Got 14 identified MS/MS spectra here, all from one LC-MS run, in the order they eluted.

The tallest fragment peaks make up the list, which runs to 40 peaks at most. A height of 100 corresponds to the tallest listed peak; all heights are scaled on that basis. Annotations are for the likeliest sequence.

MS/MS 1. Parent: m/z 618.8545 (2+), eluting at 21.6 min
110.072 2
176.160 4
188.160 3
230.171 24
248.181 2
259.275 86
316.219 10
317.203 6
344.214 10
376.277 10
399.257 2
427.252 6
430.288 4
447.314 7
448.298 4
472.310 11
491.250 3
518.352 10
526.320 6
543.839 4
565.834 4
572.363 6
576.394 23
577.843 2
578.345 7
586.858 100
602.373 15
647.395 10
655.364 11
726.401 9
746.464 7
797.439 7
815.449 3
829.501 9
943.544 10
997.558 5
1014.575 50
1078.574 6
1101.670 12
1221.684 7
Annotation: 230.171 (whole tag) | 316.219 (a1+) | 344.214 (b1+) | 376.277 (y1+) | 427.252 (b2-CH4SO+) | 430.288 (y2-NH3+) | 447.314 (y2+) | 491.250 (b2+) | 518.352 (y3+) | 526.320 (b3-CH4SO+) | 586.858 (prec-CH4SO++) | 647.395 (y4+) | 655.364 (b4-CH4SO+) | 726.401 (b5-CH4SO+) | 746.464 (y5+) | 797.439 (b6-CH4SO+) | 829.501 (y6-CH4SO+)
Candidate peptides:
#1 [TMT6plex]-NM[Oxidation]VEAAK[TMT6plex] - 0.90
Mods: a TMT 6/10/11-plex tag on the N-terminus, oxidation on M2 and a TMT 6/10/11-plex tag on K7; Precursor mass error: -0.4 ppm; Backbone bonds with an ion: 6 of 6; From protein: 5-methyltetrahydropteroyltriglutamate--homocysteine methyltransferase (metE, P80877); Location: 746-752

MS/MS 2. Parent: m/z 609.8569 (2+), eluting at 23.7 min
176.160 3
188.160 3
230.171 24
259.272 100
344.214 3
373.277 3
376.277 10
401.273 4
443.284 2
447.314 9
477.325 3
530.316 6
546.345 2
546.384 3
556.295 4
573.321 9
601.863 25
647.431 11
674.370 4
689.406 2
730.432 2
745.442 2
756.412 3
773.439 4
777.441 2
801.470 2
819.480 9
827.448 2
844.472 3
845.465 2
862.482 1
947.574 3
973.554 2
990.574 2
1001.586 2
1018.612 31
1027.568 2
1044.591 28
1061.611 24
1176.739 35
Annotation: 230.171 (whole tag) | 344.214 (b1+) | 376.277 (y1+) | 443.284 (b2+) | 477.325 (y2+) | 530.316 (b3+) | 689.406 (y4+)
Candidate peptides:
#1 [TMT6plex]-NVSPDTK[TMT6plex] - 0.90
Mods: a TMT 6/10/11-plex tag on the N-terminus and a TMT 6/10/11-plex tag on K7; Precursor mass error: -2.4 ppm; Backbone bonds with an ion: 5 of 6; From protein: L-threonine dehydratase biosynthetic IlvA (ilvA, P37946); Location: 204-210

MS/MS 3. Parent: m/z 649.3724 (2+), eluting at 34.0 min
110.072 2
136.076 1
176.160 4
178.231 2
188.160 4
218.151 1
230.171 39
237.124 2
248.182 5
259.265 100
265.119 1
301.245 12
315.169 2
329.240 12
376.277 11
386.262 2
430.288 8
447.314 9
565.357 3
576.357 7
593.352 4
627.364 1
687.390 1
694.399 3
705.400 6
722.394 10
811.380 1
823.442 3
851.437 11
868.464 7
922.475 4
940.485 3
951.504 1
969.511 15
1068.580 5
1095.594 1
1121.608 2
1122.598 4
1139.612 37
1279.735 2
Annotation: 136.076 (Imm-Y) | 230.171 (whole tag) | 301.245 (a1+) | 329.240 (b1+) | 376.277 (y1+) | 430.288 (b2+) | 447.314 (y2+) | 565.357 (a3+) | 576.357 (y3+) | 593.352 (b3+) | 687.390 (y4-H2O+) | 694.399 (a4+) | 705.400 (y4+) | 722.394 (b4+) | 823.442 (a5+) | 851.437 (b5+) | 868.464 (y5+) | 922.475 (b6+) | 951.504 (y6-H2O+) | 969.511 (y6+)
Candidate peptides:
#1 [TMT6plex]-VTYEEAK[TMT6plex] - 0.99
Mods: a TMT 6/10/11-plex tag on the N-terminus and a TMT 6/10/11-plex tag on K7; Precursor mass error: -2.2 ppm; Backbone bonds with an ion: 6 of 6; From protein: Oligopeptidase PepF (pepF, O31605); Location: 383-389

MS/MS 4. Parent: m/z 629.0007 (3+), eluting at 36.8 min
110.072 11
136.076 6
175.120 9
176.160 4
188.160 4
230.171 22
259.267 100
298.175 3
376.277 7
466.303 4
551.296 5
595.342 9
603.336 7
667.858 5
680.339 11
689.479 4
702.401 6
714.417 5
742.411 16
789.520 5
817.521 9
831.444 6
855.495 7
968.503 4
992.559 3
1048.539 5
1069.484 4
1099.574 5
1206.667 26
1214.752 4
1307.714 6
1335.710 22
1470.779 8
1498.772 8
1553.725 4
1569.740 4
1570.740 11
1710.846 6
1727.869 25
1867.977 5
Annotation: 136.076 (Imm-Y) | 175.120 (y1+) | 230.171 (whole tag) | 551.296 (y4+) | 603.336 (b6++) | 667.858 (b7++) | 680.339 (y5+) | 789.520 (a3+) | 817.521 (b3+)
Candidate peptides:
#1 [TMT6plex]-TK[TMT6plex]ELC[Carbamidomethyl]DEYVNR - 0.90
Mods: a TMT 6/10/11-plex tag on the N-terminus, a TMT 6/10/11-plex tag on K2 and carbamidomethylation on C5; Precursor mass error: -0.8 ppm; Backbone bonds with an ion: 4 of 10; From protein: Phosphoglucosamine mutase (glmM, O34824); Location: 426-436

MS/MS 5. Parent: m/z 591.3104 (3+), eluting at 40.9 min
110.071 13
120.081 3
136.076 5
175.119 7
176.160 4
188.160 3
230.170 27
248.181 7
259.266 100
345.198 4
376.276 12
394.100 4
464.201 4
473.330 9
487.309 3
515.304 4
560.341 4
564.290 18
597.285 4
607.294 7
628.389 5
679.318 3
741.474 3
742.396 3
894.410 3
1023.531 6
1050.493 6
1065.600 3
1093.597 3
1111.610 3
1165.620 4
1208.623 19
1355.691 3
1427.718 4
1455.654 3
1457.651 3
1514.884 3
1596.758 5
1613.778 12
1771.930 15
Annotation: 110.071 (Imm-H) | 136.076 (Imm-Y) | 175.119 (y1+) | 230.170 (whole tag) | 345.198 (b1+) | 487.309 (a3+) | 515.304 (b3+) | 628.389 (b4+) | 741.474 (b5+) | 894.410 (y7+) | 1771.930 (prec+)
Candidate peptides:
#1 [TMT6plex]-DAVLLHAENNYQR - 0.90
Mods: a TMT 6/10/11-plex tag on the N-terminus; Precursor mass error: -6.9 ppm; Backbone bonds with an ion: 6 of 12; From protein: Sporulation protein YpeB (ypeB, P38490); Location: 29-41

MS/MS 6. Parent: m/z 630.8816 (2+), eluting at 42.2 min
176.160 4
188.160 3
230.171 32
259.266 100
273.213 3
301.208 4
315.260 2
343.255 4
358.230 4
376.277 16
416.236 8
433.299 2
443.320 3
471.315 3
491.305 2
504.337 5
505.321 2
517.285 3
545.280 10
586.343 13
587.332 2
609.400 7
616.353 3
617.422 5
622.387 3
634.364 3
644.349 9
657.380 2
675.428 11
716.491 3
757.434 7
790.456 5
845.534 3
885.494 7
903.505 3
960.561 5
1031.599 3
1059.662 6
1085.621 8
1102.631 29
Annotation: 230.171 (whole tag) | 273.213 (a1+) | 301.208 (b1+) | 376.277 (y1+) | 416.236 (b2+) | 504.337 (y2+) | 517.285 (a3+) | 545.280 (b3+) | 616.353 (a4+) | 617.422 (y3+) | 644.349 (b4+) | 716.491 (y4+) | 757.434 (b5+) | 845.534 (y5+) | 885.494 (b6+) | 960.561 (y6+)
Candidate peptides:
#1 [TMT6plex]-ADEVLQK[TMT6plex] - 0.99
Mods: a TMT 6/10/11-plex tag on the N-terminus and a TMT 6/10/11-plex tag on K7; Precursor mass error: -0.4 ppm; Backbone bonds with an ion: 6 of 6; From protein: NADH dehydrogenase (ahpF, P42974); Location: 384-390

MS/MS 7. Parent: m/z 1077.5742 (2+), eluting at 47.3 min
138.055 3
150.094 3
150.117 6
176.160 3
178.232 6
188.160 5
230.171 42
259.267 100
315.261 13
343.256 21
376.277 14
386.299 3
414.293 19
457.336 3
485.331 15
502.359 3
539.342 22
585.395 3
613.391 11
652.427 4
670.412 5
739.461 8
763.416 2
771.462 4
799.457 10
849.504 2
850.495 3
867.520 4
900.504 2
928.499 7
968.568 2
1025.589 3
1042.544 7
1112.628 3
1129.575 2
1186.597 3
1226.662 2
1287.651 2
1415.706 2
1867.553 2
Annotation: 230.171 (whole tag) | 315.261 (a1+) | 343.256 (b1+) | 376.277 (y1+) | 386.299 (a2+) | 414.293 (b2+) | 457.336 (a3+) | 485.331 (b3+) | 539.342 (y2+) | 585.395 (a4+) | 613.391 (b4+) | 652.427 (y3+) | 670.412 (b5+) | 739.461 (y4+) | 771.462 (a6+) | 799.457 (b6+) | 849.504 (y5-H2O+) | 850.495 (y5-NH3+) | 867.520 (y5+) | 900.504 (a7+) | 928.499 (b7+) | 968.568 (y6+) | 1025.589 (y7+) | 1042.544 (b8+) | 1112.628 (y8+) | 1129.575 (b9+) | 1186.597 (b10+) | 1226.662 (y9+) | 1287.651 (b11+) | 1415.706 (b12+)
Candidate peptides:
#1 [TMT6plex]-LAAQGEENSGTQSIYK[TMT6plex] - 0.99
Mods: a TMT 6/10/11-plex tag on the N-terminus and a TMT 6/10/11-plex tag on K16; Precursor mass error: -1.5 ppm; Backbone bonds with an ion: 15 of 15; From protein: Uncharacterized oxidoreductase YkwC (ykwC, O34948); Location: 269-284

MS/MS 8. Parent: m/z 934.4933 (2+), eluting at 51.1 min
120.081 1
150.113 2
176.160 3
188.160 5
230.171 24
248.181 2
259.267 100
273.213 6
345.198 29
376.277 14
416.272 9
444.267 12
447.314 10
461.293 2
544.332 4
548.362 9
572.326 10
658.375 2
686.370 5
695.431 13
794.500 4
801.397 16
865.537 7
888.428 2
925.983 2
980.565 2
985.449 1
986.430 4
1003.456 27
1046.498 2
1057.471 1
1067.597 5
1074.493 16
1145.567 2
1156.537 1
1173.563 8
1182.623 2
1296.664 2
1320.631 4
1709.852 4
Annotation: 120.081 (Imm-F) | 230.171 (whole tag) | 345.198 (b1+) | 376.277 (y1+) | 416.272 (a2+) | 444.267 (b2+) | 447.314 (y2+) | 544.332 (a3+) | 548.362 (y3+) | 572.326 (b3+) | 658.375 (a4+) | 686.370 (b4+) | 695.431 (y4+) | 794.500 (y5+) | 801.397 (b5+) | 865.537 (y6+) | 888.428 (b6+) | 925.983 (prec-NH3++) | 980.565 (y7+) | 985.449 (b7-H2O+) | 986.430 (b7-NH3+) | 1003.456 (b7+) | 1046.498 (a8+) | 1057.471 (b8-NH3+) | 1067.597 (y8+) | 1074.493 (b8+) | 1145.567 (a9+) | 1156.537 (b9-NH3+) | 1173.563 (b9+) | 1182.623 (y9+) | 1296.664 (y10+) | 1320.631 (b10+)
Candidate peptides:
#1 [TMT6plex]-DVQNDSDAVFTAK[TMT6plex] - 0.99
Mods: a TMT 6/10/11-plex tag on the N-terminus and a TMT 6/10/11-plex tag on K13; Precursor mass error: -0.5 ppm; Backbone bonds with an ion: 12 of 12; From protein: Sporulation protein YdcC (ydcC, P96619); Location: 130-142

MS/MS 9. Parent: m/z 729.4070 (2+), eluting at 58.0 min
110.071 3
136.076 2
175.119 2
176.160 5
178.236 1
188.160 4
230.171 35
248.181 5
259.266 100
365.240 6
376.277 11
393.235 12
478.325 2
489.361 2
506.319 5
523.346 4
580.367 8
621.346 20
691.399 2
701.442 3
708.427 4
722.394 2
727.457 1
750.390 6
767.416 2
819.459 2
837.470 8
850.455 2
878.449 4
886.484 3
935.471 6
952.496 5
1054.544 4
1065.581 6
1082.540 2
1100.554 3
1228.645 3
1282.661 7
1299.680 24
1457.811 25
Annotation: 136.076 (Imm-Y) | 230.171 (whole tag) | 365.240 (a1+) | 376.277 (y1+) | 393.235 (b1+) | 478.325 (a2+) | 506.319 (b2+) | 523.346 (y2+) | 580.367 (y3+) | 621.346 (b3+) | 691.399 (y4-NH3+) | 708.427 (y4+) | 722.394 (a4+) | 750.390 (b4+) | 819.459 (y5-H2O+) | 837.470 (y5+) | 850.455 (a5+) | 878.449 (b5+) | 935.471 (b6+) | 952.496 (y6+) | 1054.544 (a7+) | 1065.581 (y7+) | 1082.540 (b7+) | 1457.811 (prec+)
Candidate peptides:
#1 [TMT6plex]-YLDEQGFK[TMT6plex] - 0.99
Mods: a TMT 6/10/11-plex tag on the N-terminus and a TMT 6/10/11-plex tag on K8; Precursor mass error: +1.8 ppm; Backbone bonds with an ion: 7 of 7; From protein: Putative sulfurtransferase YtwF (ytwF, O32072); Location: 77-84

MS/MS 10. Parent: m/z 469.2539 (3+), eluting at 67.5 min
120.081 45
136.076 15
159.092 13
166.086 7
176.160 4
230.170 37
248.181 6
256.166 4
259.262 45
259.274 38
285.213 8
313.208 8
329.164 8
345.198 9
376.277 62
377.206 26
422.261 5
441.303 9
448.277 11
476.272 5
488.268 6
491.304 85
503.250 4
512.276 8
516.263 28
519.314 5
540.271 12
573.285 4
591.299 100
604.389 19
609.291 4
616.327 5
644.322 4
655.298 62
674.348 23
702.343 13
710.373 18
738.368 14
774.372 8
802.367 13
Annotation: 120.081 (Imm-F) | 136.076 (Imm-Y) | 230.170 (whole tag) | 376.277 (y1+) | 377.206 (b1+) | 476.272 (b2-CH4SO+) | 491.304 (y2+) | 512.276 (a2+) | 540.271 (b2+) | 591.299 (b3-CH4SO+) | 604.389 (y3+) | 655.298 (b3+) | 738.368 (b4-CH4SO+) | 774.372 (a4+) | 802.367 (b4+)
Candidate peptides:
#1 [TMT6plex]-M[Oxidation]YDFLDK[TMT6plex] - 0.99
Mods: a TMT 6/10/11-plex tag on the N-terminus, oxidation on M1 and a TMT 6/10/11-plex tag on K7; Precursor mass error: +2.4 ppm; Backbone bonds with an ion: 6 of 6; From protein: Large ribosomal subunit protein uL5 (rplE, P12877); Location: 96-102

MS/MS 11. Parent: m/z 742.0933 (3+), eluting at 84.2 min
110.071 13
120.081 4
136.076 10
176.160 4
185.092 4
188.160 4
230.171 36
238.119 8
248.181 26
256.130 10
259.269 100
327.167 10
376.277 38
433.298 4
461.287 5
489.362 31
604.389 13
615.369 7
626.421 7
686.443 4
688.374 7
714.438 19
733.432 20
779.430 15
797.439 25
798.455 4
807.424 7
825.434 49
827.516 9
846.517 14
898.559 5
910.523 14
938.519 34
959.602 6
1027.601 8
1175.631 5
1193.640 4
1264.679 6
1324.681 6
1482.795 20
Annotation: 110.071 (Imm-H) | 230.171 (whole tag) | 376.277 (y1+) | 489.362 (y2+) | 615.369 (b5+) | 626.421 (y3+) | 686.443 (a6+) | 714.438 (b6+) | 827.516 (b7+) | 898.559 (b8+) | 1027.601 (b9+)
Candidate peptides:
#1 [TMT6plex]-ALSGGVIAEVVSDGNHLK[TMT6plex] - 0.90
Mods: a TMT 6/10/11-plex tag on the N-terminus and a TMT 6/10/11-plex tag on K18; Precursor mass error: -2.2 ppm; Backbone bonds with an ion: 8 of 17; From protein: Putative NADP-dependent oxidoreductase YfmJ (yfmJ, O34812); Location: 70-87
Looks chimeric with: [TMT6plex]-EISEHIPSAALIEDIK[TMT6plex], 3+, precursor 741.76. Ions: 604.389 (y3+) | 688.374 (b4+) | 733.432 (y4+) | 825.434 (b5+) | 846.517 (y5+) | 938.519 (b6+) | 959.602 (y6+) | 1193.640 (b9+) | 1264.679 (b10+)

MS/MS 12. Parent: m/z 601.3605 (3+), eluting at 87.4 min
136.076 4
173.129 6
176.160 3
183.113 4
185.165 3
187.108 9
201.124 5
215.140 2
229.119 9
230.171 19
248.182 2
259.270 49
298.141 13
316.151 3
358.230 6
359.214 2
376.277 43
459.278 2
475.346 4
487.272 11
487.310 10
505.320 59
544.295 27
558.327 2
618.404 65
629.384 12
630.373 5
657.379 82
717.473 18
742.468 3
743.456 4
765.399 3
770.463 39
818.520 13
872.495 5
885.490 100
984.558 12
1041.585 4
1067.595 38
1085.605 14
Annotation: 173.129 (internal VT-CO) | 183.113 (internal VT-H2O) | 201.124 (internal VT) | 229.119 (internal ID) | 230.171 (whole tag) | 298.141 (internal DVT-H2O) | 316.151 (internal DVT) | 358.230 (b1+) | 376.277 (y1+) | 459.278 (a2+) | 487.272 (b2+) | 487.310 (y2-H2O+) | 505.320 (y2+) | 544.295 (b3+) | 618.404 (y3+) | 629.384 (a4+) | 657.379 (b4+) | 717.473 (y4+) | 742.468 (a5+) | 770.463 (b5+) | 818.520 (y5+) | 885.490 (b6+) | 984.558 (b7+) | 1067.595 (b8-H2O+) | 1085.605 (b8+)
Candidate peptides:
#1 [TMT6plex]-QEGLIDVTVLEK[TMT6plex] - 0.99
Mods: a TMT 6/10/11-plex tag on the N-terminus and a TMT 6/10/11-plex tag on K12; Precursor mass error: -0.3 ppm; Backbone bonds with an ion: 11 of 11; From protein: Heme-degrading monooxygenase HmoA (hmoA, O31534); Location: 31-42

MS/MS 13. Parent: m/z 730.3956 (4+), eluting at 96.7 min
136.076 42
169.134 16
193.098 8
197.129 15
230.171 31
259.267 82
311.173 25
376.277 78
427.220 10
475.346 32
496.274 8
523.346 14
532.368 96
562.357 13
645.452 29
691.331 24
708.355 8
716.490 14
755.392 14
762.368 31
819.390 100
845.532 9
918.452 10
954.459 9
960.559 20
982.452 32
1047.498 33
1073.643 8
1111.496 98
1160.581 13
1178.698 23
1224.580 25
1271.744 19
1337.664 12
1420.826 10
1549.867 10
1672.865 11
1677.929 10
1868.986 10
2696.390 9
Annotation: 136.076 (Imm-Y) | 169.134 (internal PV-CO) | 197.129 (internal PV) | 230.171 (whole tag) | 311.173 (internal PVN) | 376.277 (y1+) | 427.220 (internal PTID) | 475.346 (y2+) | 532.368 (y3+) | 645.452 (y4+) | 691.331 (b4+) | 716.490 (y5+) | 755.392 (b6-CH4SO+) | 762.368 (b5+) | 819.390 (b6+) | 845.532 (y6+) | 918.452 (b7-CH4SO+) | 954.459 (a7+) | 960.559 (y7+) | 982.452 (b7+) | 1047.498 (b8-CH4SO+) | 1073.643 (y8+) | 1111.496 (b8+) | 1160.581 (b9-CH4SO+) | 1224.580 (b9+) | 1271.744 (y10+) | 1337.664 (b10+)
Candidate peptides:
#1 [TMT6plex]-AM[Oxidation]QDAGYEIIPVNPTIDEALGVK[TMT6plex] - 0.99
Mods: a TMT 6/10/11-plex tag on the N-terminus, oxidation on M2 and a TMT 6/10/11-plex tag on K23; Precursor mass error: +0.7 ppm; Backbone bonds with an ion: 16 of 22; From protein: Uncharacterized protein YneT (yneT, Q45065); Location: 38-60

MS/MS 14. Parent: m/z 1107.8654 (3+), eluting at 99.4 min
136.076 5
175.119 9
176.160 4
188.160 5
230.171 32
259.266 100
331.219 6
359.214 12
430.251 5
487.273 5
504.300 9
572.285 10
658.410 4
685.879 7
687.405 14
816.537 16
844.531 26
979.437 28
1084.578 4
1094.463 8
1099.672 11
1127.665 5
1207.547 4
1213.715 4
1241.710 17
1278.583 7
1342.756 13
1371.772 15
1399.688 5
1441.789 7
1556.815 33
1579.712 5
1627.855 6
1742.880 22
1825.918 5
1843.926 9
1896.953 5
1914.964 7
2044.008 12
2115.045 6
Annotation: 136.076 (Imm-Y) | 175.119 (y1+) | 230.171 (whole tag) | 331.219 (a1+) | 359.214 (b1+) | 430.251 (b2+) | 487.273 (b3+) | 572.285 (y4+) | 685.879 (b8++) | 816.537 (a4+) | 844.531 (b4+) | 979.437 (y7+) | 1094.463 (y8+) | 1099.672 (a6+) | 1127.665 (b6+) | 1207.547 (y9+) | 1213.715 (a7+) | 1241.710 (b7+) | 1278.583 (y10+) | 1441.789 (b9+) | 1556.815 (b10+) | 1579.712 (y13+) | 1627.855 (b11+) | 1742.880 (b12+) | 1825.918 (b13-H2O+) | 1843.926 (b13+) | 1896.953 (b14-H2O+) | 1914.964 (b14+) | 2044.008 (b15+) | 2115.045 (b16+)
Candidate peptides:
#1 [TMT6plex]-EAGK[TMT6plex]PWNEADADTAEAIDFMEYYAR - 0.99
Mods: a TMT 6/10/11-plex tag on the N-terminus and a TMT 6/10/11-plex tag on K4; Precursor mass error: +1.3 ppm; Backbone bonds with an ion: 19 of 24; From protein: 1-pyrroline-5-carboxylate dehydrogenase 2 (putC, P94391); Location: 122-146

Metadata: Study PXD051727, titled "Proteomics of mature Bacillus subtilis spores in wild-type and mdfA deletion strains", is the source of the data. Species sampled: Bacillus subtilis PY79. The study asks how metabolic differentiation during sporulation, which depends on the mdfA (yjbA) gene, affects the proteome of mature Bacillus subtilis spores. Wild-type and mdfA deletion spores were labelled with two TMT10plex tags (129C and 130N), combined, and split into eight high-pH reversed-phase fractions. Sample details: strain: PY79; material: mature spores; extract: high pH reversed-phase peptide fraction; fraction: 3. Enzyme used for proteolysis: trypsin. The peptides were measured on Orbitrap Fusion.